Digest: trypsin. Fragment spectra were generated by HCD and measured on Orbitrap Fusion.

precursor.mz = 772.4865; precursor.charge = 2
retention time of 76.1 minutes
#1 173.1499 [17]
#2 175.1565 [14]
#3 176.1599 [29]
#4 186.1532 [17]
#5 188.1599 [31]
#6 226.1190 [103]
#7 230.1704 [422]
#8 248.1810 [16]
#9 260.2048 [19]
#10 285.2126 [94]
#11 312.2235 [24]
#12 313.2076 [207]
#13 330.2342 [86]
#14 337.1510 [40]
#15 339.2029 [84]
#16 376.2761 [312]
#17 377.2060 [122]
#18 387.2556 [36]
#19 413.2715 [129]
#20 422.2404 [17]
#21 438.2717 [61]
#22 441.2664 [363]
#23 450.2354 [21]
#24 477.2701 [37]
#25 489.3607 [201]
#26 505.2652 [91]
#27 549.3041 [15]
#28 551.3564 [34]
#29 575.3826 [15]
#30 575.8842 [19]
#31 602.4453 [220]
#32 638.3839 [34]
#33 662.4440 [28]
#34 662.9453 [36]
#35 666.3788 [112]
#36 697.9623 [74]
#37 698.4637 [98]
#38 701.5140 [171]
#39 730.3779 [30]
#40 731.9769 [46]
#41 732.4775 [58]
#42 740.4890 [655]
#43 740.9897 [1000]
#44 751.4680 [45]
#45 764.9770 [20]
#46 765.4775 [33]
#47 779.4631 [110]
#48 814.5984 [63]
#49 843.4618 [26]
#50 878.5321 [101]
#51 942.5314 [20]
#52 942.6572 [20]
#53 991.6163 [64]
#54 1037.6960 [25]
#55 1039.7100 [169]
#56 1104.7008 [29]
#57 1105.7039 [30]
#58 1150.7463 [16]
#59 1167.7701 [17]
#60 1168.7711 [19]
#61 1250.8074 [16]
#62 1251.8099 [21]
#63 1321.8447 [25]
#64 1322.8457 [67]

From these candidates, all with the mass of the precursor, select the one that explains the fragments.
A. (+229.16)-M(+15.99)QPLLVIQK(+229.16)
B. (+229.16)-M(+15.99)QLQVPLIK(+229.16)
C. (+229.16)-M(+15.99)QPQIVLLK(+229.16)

C

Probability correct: 99%
Peak annotations:
m/z 376.28: y1
m/z 489.36: y2
m/z 602.45: y3
m/z 701.51: y4
m/z 814.60: y5
m/z 942.66: y6
m/z 1039.71: y7
m/z 1167.77: y8
m/z 377.21: b1
m/z 505.27: b2
m/z 730.38: b4
m/z 843.46: b5
m/z 942.53: b6
m/z 1150.75: y8-NH3
m/z 441.27: b2-CH4SO
m/z 666.38: b4-CH4SO
m/z 779.46: b5-CH4SO
m/z 878.53: b6-CH4SO
m/z 991.62: b7-CH4SO
m/z 1104.70: b8-CH4SO
m/z 477.27: a2
m/z 740.49: parent-CH4SO(2+)
m/z 339.20: PQI internal
m/z 438.27: PQIV internal
m/z 551.36: PQIVL internal
m/z 230.17: intact tag
m/z 740.99: parent-CH4SO(2+) iso1
m/z 1105.70: b8-CH4SO iso1
m/z 1168.77: y8 iso1